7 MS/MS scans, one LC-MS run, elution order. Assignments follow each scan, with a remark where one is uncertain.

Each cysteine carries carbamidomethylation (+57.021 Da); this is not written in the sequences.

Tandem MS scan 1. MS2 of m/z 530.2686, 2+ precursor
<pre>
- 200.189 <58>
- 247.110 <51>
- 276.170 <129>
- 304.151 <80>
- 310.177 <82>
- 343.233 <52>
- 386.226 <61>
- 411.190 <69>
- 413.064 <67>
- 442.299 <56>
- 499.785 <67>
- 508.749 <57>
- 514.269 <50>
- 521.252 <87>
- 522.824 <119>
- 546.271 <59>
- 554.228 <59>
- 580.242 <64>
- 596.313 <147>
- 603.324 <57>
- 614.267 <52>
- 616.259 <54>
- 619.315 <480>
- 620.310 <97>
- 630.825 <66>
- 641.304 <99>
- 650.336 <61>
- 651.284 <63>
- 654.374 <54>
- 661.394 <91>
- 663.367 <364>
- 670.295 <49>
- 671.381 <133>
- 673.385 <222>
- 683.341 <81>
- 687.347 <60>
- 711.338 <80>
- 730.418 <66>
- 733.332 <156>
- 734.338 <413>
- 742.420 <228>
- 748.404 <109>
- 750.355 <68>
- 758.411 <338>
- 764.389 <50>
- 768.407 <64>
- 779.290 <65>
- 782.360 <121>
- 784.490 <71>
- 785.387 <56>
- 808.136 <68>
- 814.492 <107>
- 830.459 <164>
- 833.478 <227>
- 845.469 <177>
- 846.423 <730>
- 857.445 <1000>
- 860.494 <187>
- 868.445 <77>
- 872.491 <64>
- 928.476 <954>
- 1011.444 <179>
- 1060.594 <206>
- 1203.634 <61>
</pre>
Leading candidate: MAN[Deamidated]AYTFIK - almost certain
Mods: deamidation on N3 | Theoretical neutral mass: 1058.5107 Da | Bonds covered: 4 of 8 | Neutral mass: 1058.523 Da
Fragment ions:
<pre>
- 200.189 <58> "unassigned"
- 247.110 <51> "unassigned"
- 276.170 <129> "unassigned"
- 304.151 <80> "unassigned"
- 310.177 <82> "unassigned"
- 343.233 <52> "unassigned"
- 386.226 <61> "unassigned"
- 411.190 <69> "unassigned"
- 413.064 <67> "unassigned"
- 442.299 <56> "unassigned"
- 499.785 <67> "unassigned"
- 508.749 <57> "unassigned"
- 514.269 <50> "unassigned"
- 521.252 <87> "p-H2O++"
- 522.824 <119> "unassigned"
- 546.271 <59> "unassigned"
- 554.228 <59> "unassigned"
- 580.242 <64> "unassigned"
- 596.313 <147> "unassigned"
- 603.324 <57> "unassigned"
- 614.267 <52> "unassigned"
- 616.259 <54> "unassigned"
- 619.315 <480> "unassigned"
- 620.310 <97> "unassigned"
- 630.825 <66> "unassigned"
- 641.304 <99> "unassigned"
- 650.336 <61> "unassigned"
- 651.284 <63> "unassigned"
- 654.374 <54> "unassigned"
- 661.394 <91> "unassigned"
- 663.367 <364> "unassigned"
- 670.295 <49> "unassigned"
- 671.381 <133> "y5"
- 673.385 <222> "unassigned"
- 683.341 <81> "unassigned"
- 687.347 <60> "unassigned"
- 711.338 <80> "unassigned"
- 730.418 <66> "unassigned"
- 733.332 <156> "unassigned"
- 734.338 <413> "unassigned"
- 742.420 <228> "y6"
- 748.404 <109> "unassigned"
- 750.355 <68> "unassigned"
- 758.411 <338> "unassigned"
- 764.389 <50> "unassigned"
- 768.407 <64> "unassigned"
- 779.290 <65> "unassigned"
- 782.360 <121> "unassigned"
- 784.490 <71> "unassigned"
- 785.387 <56> "unassigned"
- 808.136 <68> "unassigned"
- 814.492 <107> "unassigned"
- 830.459 <164> "unassigned"
- 833.478 <227> "unassigned"
- 845.469 <177> "unassigned"
- 846.423 <730> "unassigned"
- 857.445 <1000> "y7"
- 860.494 <187> "unassigned"
- 868.445 <77> "unassigned"
- 872.491 <64> "unassigned"
- 928.476 <954> "y8"
- 1011.444 <179> "unassigned"
- 1060.594 <206> "unassigned"
- 1203.634 <61> "unassigned"
</pre>

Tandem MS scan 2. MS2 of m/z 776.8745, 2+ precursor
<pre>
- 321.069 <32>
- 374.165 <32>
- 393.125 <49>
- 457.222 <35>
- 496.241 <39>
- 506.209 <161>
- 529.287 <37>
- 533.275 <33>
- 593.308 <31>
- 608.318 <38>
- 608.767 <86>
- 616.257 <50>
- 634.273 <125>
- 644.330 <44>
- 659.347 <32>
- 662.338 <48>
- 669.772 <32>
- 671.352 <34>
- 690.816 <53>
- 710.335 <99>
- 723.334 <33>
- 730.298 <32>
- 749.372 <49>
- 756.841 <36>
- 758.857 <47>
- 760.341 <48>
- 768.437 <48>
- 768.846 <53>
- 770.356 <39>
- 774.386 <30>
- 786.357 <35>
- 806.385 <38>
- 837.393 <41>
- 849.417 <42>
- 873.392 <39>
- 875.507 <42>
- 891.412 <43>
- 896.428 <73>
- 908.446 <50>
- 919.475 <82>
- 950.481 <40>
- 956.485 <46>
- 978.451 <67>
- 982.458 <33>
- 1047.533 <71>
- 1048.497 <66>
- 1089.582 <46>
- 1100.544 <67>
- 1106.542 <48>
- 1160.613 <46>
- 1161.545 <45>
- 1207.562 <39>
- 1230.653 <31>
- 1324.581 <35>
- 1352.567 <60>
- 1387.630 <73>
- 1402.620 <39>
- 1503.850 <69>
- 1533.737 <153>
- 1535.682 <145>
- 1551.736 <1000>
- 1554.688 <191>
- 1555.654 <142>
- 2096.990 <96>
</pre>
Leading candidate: LTTSTASSGLQLGSDD - highly likely
Mods: none | Theoretical neutral mass: 1551.7264 Da | Bonds covered: 7 of 15 | Neutral mass: 1551.734 Da
Fragment ions:
<pre>
- 321.069 <32> "unassigned"
- 374.165 <32> "unassigned"
- 393.125 <49> "y4"
- 457.222 <35> "unassigned"
- 496.241 <39> "unassigned"
- 506.209 <161> "y5"
- 529.287 <37> "unassigned"
- 533.275 <33> "unassigned"
- 593.308 <31> "unassigned"
- 608.318 <38> "unassigned"
- 608.767 <86> "unassigned"
- 616.257 <50> "y6-H2O"
- 634.273 <125> "y6"
- 644.330 <44> "b7-H2O"
- 659.347 <32> "unassigned"
- 662.338 <48> "b7"
- 669.772 <32> "unassigned"
- 671.352 <34> "unassigned"
- 690.816 <53> "unassigned"
- 710.335 <99> "unassigned"
- 723.334 <33> "unassigned"
- 730.298 <32> "unassigned"
- 749.372 <49> "b8"
- 756.841 <36> "unassigned"
- 758.857 <47> "unassigned"
- 760.341 <48> "unassigned"
- 768.437 <48> "unassigned"
- 768.846 <53> "unassigned"
- 770.356 <39> "unassigned"
- 774.386 <30> "unassigned"
- 786.357 <35> "y8-H2O"
- 806.385 <38> "b9"
- 837.393 <41> "unassigned"
- 849.417 <42> "unassigned"
- 873.392 <39> "y9-H2O"
- 875.507 <42> "unassigned"
- 891.412 <43> "y9"
- 896.428 <73> "unassigned"
- 908.446 <50> "unassigned"
- 919.475 <82> "b10"
- 950.481 <40> "unassigned"
- 956.485 <46> "unassigned"
- 978.451 <67> "y10"
- 982.458 <33> "unassigned"
- 1047.533 <71> "b11"
- 1048.497 <66> "unassigned"
- 1089.582 <46> "unassigned"
- 1100.544 <67> "unassigned"
- 1106.542 <48> "unassigned"
- 1160.613 <46> "b12"
- 1161.545 <45> "unassigned"
- 1207.562 <39> "unassigned"
- 1230.653 <31> "unassigned"
- 1324.581 <35> "unassigned"
- 1352.567 <60> "unassigned"
- 1387.630 <73> "unassigned"
- 1402.620 <39> "unassigned"
- 1503.850 <69> "unassigned"
- 1533.737 <153> "unassigned"
- 1535.682 <145> "unassigned"
- 1551.736 <1000> "unassigned"
- 1554.688 <191> "unassigned"
- 1555.654 <142> "unassigned"
- 2096.990 <96> "unassigned"
</pre>

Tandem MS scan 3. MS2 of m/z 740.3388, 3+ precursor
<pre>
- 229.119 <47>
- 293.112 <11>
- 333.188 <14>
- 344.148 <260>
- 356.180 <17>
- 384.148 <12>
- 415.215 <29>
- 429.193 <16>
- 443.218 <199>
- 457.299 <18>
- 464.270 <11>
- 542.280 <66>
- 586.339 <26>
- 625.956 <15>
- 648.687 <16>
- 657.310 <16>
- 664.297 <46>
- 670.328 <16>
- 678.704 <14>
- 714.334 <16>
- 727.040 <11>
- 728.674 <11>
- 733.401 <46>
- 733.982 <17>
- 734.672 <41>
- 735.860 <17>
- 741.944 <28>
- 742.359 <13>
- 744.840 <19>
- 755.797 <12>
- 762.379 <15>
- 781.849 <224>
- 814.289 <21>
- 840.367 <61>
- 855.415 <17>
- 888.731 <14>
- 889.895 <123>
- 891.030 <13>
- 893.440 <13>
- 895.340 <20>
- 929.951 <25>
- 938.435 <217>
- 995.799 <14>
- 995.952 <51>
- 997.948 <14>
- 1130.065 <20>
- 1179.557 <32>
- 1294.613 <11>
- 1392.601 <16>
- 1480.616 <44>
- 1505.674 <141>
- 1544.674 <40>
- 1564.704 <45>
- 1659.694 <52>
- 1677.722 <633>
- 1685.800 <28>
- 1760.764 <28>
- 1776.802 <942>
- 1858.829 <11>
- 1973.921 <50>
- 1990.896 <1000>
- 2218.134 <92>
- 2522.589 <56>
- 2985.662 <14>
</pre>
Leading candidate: DIDVVDGPNDEGEMFERPGK - highly likely
Mods: none | Theoretical neutral mass: 2217.9848 Da | Bonds covered: 9 of 19 | Neutral mass: 2217.995 Da
Fragment ions:
<pre>
- 229.119 <47> "b2"
- 293.112 <11> "unassigned"
- 333.188 <14> "unassigned"
- 344.148 <260> "b3"
- 356.180 <17> "unassigned"
- 384.148 <12> "unassigned"
- 415.215 <29> "unassigned"
- 429.193 <16> "unassigned"
- 443.218 <199> "b4"
- 457.299 <18> "unassigned"
- 464.270 <11> "unassigned"
- 542.280 <66> "b5"
- 586.339 <26> "y5"
- 625.956 <15> "y17+++"
- 648.687 <16> "unassigned"
- 657.310 <16> "b6"
- 664.297 <46> "y18+++"
- 670.328 <16> "unassigned"
- 678.704 <14> "unassigned"
- 714.334 <16> "b7"
- 727.040 <11> "unassigned"
- 728.674 <11> "unassigned"
- 733.401 <46> "y6"
- 733.982 <17> "unassigned"
- 734.672 <41> "p-NH3+++"
- 735.860 <17> "unassigned"
- 741.944 <28> "unassigned"
- 742.359 <13> "unassigned"
- 744.840 <19> "unassigned"
- 755.797 <12> "unassigned"
- 762.379 <15> "unassigned"
- 781.849 <224> "y14++"
- 814.289 <21> "unassigned"
- 840.367 <61> "unassigned"
- 855.415 <17> "unassigned"
- 888.731 <14> "unassigned"
- 889.895 <123> "unassigned"
- 891.030 <13> "unassigned"
- 893.440 <13> "unassigned"
- 895.340 <20> "unassigned"
- 929.951 <25> "unassigned"
- 938.435 <217> "y17++"
- 995.799 <14> "unassigned"
- 995.952 <51> "y18++"
- 997.948 <14> "unassigned"
- 1130.065 <20> "unassigned"
- 1179.557 <32> "y10"
- 1294.613 <11> "unassigned"
- 1392.601 <16> "unassigned"
- 1480.616 <44> "unassigned"
- 1505.674 <141> "y13"
- 1544.674 <40> "y14-H2O"
- 1564.704 <45> "unassigned"
- 1659.694 <52> "y15-H2O"
- 1677.722 <633> "y15"
- 1685.800 <28> "unassigned"
- 1760.764 <28> "unassigned"
- 1776.802 <942> "y16"
- 1858.829 <11> "y17-NH3"
- 1973.921 <50> "unassigned"
- 1990.896 <1000> "y18"
- 2218.134 <92> "unassigned"
- 2522.589 <56> "unassigned"
- 2985.662 <14> "unassigned"
</pre>

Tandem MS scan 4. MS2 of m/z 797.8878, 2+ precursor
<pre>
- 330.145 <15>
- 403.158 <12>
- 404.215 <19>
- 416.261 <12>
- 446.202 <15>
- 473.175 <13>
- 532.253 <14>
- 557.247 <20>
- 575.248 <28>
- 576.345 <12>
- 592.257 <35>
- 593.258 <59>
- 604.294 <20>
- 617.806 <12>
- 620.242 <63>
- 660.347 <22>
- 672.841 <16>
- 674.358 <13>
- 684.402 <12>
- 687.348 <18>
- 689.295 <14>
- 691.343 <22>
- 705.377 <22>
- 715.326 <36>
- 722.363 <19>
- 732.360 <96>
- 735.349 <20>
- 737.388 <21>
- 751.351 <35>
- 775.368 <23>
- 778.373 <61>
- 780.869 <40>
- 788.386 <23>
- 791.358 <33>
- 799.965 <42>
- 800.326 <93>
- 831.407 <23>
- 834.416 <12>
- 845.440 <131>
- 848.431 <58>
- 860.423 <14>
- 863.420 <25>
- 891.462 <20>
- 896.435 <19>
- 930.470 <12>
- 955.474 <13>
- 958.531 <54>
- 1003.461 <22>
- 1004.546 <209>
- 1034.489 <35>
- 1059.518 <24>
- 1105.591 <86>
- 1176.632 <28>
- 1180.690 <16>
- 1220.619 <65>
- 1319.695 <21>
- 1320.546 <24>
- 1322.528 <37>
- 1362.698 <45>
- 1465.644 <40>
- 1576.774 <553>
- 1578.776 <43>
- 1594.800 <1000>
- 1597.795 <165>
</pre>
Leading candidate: QM[Oxidation]VN[Deamidated]FILQEAQEK - highly likely
Mods: oxidation on M2 and deamidation on N4 | Theoretical neutral mass: 1593.7709 Da | Bonds covered: 8 of 12 | Neutral mass: 1593.761 Da
Fragment ions:
<pre>
- 330.145 <15> "unassigned"
- 403.158 <12> "unassigned"
- 404.215 <19> "y3"
- 416.261 <12> "unassigned"
- 446.202 <15> "unassigned"
- 473.175 <13> "b4-NH3"
- 532.253 <14> "unassigned"
- 557.247 <20> "unassigned"
- 575.248 <28> "unassigned"
- 576.345 <12> "unassigned"
- 592.257 <35> "unassigned"
- 593.258 <59> "unassigned"
- 604.294 <20> "y5"
- 617.806 <12> "unassigned"
- 620.242 <63> "b5-NH3"
- 660.347 <22> "y11++"
- 672.841 <16> "unassigned"
- 674.358 <13> "unassigned"
- 684.402 <12> "unassigned"
- 687.348 <18> "unassigned"
- 689.295 <14> "unassigned"
- 691.343 <22> "unassigned"
- 705.377 <22> "unassigned"
- 715.326 <36> "y6-NH3"
- 722.363 <19> "unassigned"
- 732.360 <96> "y6"
- 735.349 <20> "unassigned"
- 737.388 <21> "unassigned"
- 751.351 <35> "unassigned"
- 775.368 <23> "unassigned"
- 778.373 <61> "unassigned"
- 780.869 <40> "unassigned"
- 788.386 <23> "unassigned"
- 791.358 <33> "unassigned"
- 799.965 <42> "unassigned"
- 800.326 <93> "unassigned"
- 831.407 <23> "unassigned"
- 834.416 <12> "unassigned"
- 845.440 <131> "y7"
- 848.431 <58> "unassigned"
- 860.423 <14> "unassigned"
- 863.420 <25> "unassigned"
- 891.462 <20> "unassigned"
- 896.435 <19> "unassigned"
- 930.470 <12> "unassigned"
- 955.474 <13> "unassigned"
- 958.531 <54> "y8"
- 1003.461 <22> "unassigned"
- 1004.546 <209> "unassigned"
- 1034.489 <35> "unassigned"
- 1059.518 <24> "unassigned"
- 1105.591 <86> "y9"
- 1176.632 <28> "unassigned"
- 1180.690 <16> "unassigned"
- 1220.619 <65> "y10"
- 1319.695 <21> "y11"
- 1320.546 <24> "unassigned"
- 1322.528 <37> "unassigned"
- 1362.698 <45> "unassigned"
- 1465.644 <40> "unassigned"
- 1576.774 <553> "unassigned"
- 1578.776 <43> "unassigned"
- 1594.800 <1000> "unassigned"
- 1597.795 <165> "unassigned"
</pre>

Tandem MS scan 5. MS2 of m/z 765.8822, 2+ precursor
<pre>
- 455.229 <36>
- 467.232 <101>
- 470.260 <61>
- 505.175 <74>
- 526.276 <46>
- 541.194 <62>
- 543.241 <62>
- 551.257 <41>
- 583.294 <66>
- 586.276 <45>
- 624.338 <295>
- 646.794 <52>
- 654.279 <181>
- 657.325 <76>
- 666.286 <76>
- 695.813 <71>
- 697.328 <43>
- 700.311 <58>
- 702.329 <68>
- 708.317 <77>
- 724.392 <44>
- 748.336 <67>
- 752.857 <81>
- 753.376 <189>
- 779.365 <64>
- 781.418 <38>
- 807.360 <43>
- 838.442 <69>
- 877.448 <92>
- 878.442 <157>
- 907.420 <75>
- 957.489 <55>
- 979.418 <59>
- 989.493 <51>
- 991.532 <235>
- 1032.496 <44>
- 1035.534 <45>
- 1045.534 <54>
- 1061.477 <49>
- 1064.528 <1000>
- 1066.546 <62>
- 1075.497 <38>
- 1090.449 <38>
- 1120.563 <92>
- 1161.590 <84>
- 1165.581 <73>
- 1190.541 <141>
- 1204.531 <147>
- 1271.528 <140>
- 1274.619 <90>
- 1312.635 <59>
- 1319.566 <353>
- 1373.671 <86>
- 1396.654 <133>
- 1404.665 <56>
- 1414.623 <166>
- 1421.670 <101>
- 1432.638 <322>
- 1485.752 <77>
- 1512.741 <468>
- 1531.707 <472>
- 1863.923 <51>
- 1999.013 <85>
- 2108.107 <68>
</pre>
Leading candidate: AFFTPEDVPGPPEK - highly likely
Mods: none | Theoretical neutral mass: 1529.7402 Da | Bonds covered: 6 of 13 | Neutral mass: 1529.750 Da
Fragment ions:
<pre>
- 455.229 <36> "unassigned"
- 467.232 <101> "b4"
- 470.260 <61> "y4"
- 505.175 <74> "unassigned"
- 526.276 <46> "unassigned"
- 541.194 <62> "unassigned"
- 543.241 <62> "unassigned"
- 551.257 <41> "unassigned"
- 583.294 <66> "y11++"
- 586.276 <45> "unassigned"
- 624.338 <295> "y6"
- 646.794 <52> "unassigned"
- 654.279 <181> "unassigned"
- 657.325 <76> "unassigned"
- 666.286 <76> "unassigned"
- 695.813 <71> "unassigned"
- 697.328 <43> "unassigned"
- 700.311 <58> "unassigned"
- 702.329 <68> "unassigned"
- 708.317 <77> "unassigned"
- 724.392 <44> "unassigned"
- 748.336 <67> "unassigned"
- 752.857 <81> "unassigned"
- 753.376 <189> "unassigned"
- 779.365 <64> "unassigned"
- 781.418 <38> "unassigned"
- 807.360 <43> "unassigned"
- 838.442 <69> "y8"
- 877.448 <92> "unassigned"
- 878.442 <157> "unassigned"
- 907.420 <75> "b8"
- 957.489 <55> "unassigned"
- 979.418 <59> "unassigned"
- 989.493 <51> "unassigned"
- 991.532 <235> "unassigned"
- 1032.496 <44> "unassigned"
- 1035.534 <45> "unassigned"
- 1045.534 <54> "unassigned"
- 1061.477 <49> "b10"
- 1064.528 <1000> "y10"
- 1066.546 <62> "unassigned"
- 1075.497 <38> "unassigned"
- 1090.449 <38> "unassigned"
- 1120.563 <92> "unassigned"
- 1161.590 <84> "unassigned"
- 1165.581 <73> "y11"
- 1190.541 <141> "unassigned"
- 1204.531 <147> "unassigned"
- 1271.528 <140> "unassigned"
- 1274.619 <90> "unassigned"
- 1312.635 <59> "y12"
- 1319.566 <353> "unassigned"
- 1373.671 <86> "unassigned"
- 1396.654 <133> "unassigned"
- 1404.665 <56> "unassigned"
- 1414.623 <166> "unassigned"
- 1421.670 <101> "unassigned"
- 1432.638 <322> "unassigned"
- 1485.752 <77> "unassigned"
- 1512.741 <468> "unassigned"
- 1531.707 <472> "unassigned"
- 1863.923 <51> "unassigned"
- 1999.013 <85> "unassigned"
- 2108.107 <68> "unassigned"
</pre>

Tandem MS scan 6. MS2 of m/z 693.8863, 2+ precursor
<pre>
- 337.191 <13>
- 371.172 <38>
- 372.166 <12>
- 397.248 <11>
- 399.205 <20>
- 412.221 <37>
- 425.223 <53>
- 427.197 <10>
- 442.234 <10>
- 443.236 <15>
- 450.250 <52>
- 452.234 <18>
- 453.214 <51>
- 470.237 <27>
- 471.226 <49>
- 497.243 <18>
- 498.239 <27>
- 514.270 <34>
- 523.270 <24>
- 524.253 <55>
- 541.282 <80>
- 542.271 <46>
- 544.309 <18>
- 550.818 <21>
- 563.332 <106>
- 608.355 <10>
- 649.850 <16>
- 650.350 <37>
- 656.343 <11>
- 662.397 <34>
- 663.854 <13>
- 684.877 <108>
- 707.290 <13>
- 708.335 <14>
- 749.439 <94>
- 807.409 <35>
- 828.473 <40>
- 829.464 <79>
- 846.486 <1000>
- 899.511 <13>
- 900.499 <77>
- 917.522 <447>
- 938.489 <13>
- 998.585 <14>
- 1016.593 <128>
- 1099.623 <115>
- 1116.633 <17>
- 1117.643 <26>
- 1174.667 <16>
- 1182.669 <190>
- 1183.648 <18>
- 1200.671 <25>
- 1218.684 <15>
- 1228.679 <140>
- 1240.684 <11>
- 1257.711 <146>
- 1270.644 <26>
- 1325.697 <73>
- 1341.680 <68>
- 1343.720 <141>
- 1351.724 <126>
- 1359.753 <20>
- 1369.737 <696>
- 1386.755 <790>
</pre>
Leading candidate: unknown
Neutral mass: 1385.758 Da

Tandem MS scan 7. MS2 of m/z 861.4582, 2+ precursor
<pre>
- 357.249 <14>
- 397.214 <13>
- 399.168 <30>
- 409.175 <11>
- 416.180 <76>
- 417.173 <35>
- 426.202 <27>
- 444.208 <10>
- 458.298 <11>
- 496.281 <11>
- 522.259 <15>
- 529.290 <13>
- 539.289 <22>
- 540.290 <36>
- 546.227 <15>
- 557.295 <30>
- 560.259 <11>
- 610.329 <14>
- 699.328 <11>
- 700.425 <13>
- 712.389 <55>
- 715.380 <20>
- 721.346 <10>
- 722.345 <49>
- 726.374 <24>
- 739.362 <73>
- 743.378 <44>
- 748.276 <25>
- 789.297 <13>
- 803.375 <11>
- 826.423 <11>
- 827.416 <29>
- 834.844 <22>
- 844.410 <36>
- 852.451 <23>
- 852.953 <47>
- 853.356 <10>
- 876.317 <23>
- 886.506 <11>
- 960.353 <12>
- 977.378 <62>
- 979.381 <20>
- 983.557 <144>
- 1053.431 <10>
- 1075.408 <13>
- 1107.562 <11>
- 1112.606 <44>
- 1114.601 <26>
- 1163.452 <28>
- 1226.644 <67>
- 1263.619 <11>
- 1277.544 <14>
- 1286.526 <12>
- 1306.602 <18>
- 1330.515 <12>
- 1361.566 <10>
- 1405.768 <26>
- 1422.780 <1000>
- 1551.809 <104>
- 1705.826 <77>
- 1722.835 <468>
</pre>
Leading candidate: GLEPVNEPWELTPIK - almost certain
Mods: none | Theoretical neutral mass: 1720.9036 Da | Bonds covered: 10 of 14 | Neutral mass: 1720.902 Da
Fragment ions:
<pre>
- 357.249 <14> "y3"
- 397.214 <13> "b4"
- 399.168 <30> "unassigned"
- 409.175 <11> "unassigned"
- 416.180 <76> "unassigned"
- 417.173 <35> "unassigned"
- 426.202 <27> "unassigned"
- 444.208 <10> "unassigned"
- 458.298 <11> "y4"
- 496.281 <11> "b5"
- 522.259 <15> "unassigned"
- 529.290 <13> "unassigned"
- 539.289 <22> "unassigned"
- 540.290 <36> "unassigned"
- 546.227 <15> "unassigned"
- 557.295 <30> "unassigned"
- 560.259 <11> "unassigned"
- 610.329 <14> "b6"
- 699.328 <11> "unassigned"
- 700.425 <13> "y6"
- 712.389 <55> "unassigned"
- 715.380 <20> "unassigned"
- 721.346 <10> "b7-H2O"
- 722.345 <49> "b7-NH3"
- 726.374 <24> "unassigned"
- 739.362 <73> "b7"
- 743.378 <44> "unassigned"
- 748.276 <25> "unassigned"
- 789.297 <13> "unassigned"
- 803.375 <11> "unassigned"
- 826.423 <11> "unassigned"
- 827.416 <29> "unassigned"
- 834.844 <22> "unassigned"
- 844.410 <36> "unassigned"
- 852.451 <23> "p-H2O++"
- 852.953 <47> "p-NH3++"
- 853.356 <10> "unassigned"
- 876.317 <23> "unassigned"
- 886.506 <11> "y7"
- 960.353 <12> "unassigned"
- 977.378 <62> "unassigned"
- 979.381 <20> "unassigned"
- 983.557 <144> "y8"
- 1053.431 <10> "unassigned"
- 1075.408 <13> "unassigned"
- 1107.562 <11> "unassigned"
- 1112.606 <44> "y9"
- 1114.601 <26> "unassigned"
- 1163.452 <28> "unassigned"
- 1226.644 <67> "y10"
- 1263.619 <11> "unassigned"
- 1277.544 <14> "unassigned"
- 1286.526 <12> "unassigned"
- 1306.602 <18> "unassigned"
- 1330.515 <12> "unassigned"
- 1361.566 <10> "unassigned"
- 1405.768 <26> "unassigned"
- 1422.780 <1000> "y12"
- 1551.809 <104> "y13"
- 1705.826 <77> "unassigned"
- 1722.835 <468> "unassigned"
</pre>

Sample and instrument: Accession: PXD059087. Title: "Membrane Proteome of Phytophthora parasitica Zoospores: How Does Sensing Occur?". In terms of species, the sample is from Phytophthora nicotianae. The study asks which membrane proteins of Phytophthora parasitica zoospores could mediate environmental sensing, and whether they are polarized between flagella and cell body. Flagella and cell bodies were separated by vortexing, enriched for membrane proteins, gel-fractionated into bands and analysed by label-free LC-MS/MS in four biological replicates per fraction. Conditions of this sample: material: zoospore flagella membrane fraction; time: zoospore stage; medium: V8 liquid medium, then 2% water agar for 7 days, zoospores released in water; extract: membrane-enriched (Mem-PER), SDS-PAGE gel band in-gel tryptic digest. The proteins had been digested by trypsin. Data acquired on timsTOF Pro.